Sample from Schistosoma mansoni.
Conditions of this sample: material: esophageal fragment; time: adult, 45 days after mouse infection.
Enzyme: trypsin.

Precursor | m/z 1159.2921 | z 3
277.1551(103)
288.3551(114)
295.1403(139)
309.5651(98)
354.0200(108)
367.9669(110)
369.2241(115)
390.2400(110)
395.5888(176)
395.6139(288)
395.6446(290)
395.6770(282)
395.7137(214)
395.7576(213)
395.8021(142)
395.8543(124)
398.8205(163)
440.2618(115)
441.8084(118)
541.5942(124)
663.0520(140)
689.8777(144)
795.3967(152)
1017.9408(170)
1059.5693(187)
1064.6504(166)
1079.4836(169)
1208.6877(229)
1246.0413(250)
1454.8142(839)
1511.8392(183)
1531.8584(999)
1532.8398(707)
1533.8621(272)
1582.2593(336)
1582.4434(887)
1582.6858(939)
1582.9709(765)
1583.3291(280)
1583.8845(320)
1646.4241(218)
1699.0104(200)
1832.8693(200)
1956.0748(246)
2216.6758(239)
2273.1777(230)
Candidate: LYIYATPINNNELPQSLPLVYTYLIEAPPR
Confidence in the match: possible
Precursor neutral mass: 3474.854 Da
Peaks accounted for: 1531.86 y13; 1059.57 y9; 369.22 y3; 440.26 y4; 390.24 b3; 277.16 b2